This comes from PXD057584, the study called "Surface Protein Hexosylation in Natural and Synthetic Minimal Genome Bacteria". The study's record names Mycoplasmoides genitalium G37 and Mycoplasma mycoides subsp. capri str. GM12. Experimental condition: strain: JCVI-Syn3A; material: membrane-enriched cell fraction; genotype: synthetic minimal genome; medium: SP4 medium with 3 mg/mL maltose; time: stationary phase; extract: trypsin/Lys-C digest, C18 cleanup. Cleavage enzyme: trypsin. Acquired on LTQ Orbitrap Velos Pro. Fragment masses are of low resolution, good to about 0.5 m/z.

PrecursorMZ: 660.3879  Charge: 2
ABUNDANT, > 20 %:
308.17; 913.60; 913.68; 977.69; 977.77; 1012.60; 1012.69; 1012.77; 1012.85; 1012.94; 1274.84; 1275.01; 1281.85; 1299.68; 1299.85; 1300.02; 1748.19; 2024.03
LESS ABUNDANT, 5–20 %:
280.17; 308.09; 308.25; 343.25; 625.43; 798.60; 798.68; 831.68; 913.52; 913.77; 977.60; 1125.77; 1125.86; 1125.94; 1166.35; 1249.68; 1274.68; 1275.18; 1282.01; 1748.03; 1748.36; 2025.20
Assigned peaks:
mz,ion
343.25,y3+
798.68,y7+
913.60,y8+
1012.77,y9+
1125.86,y10+
308.17,b2+
977.69,b8+
831.68,b7-H2O+
280.17,a2+
Interpretation: (+57.02)-HLVDLTIQPVK
Estimated probability: 25%
Other candidates: H(+57.02)LVDLTIQPVK (confidence 15%)
The site of the modification is ambiguous.
Neutral mass: 1318.761 Da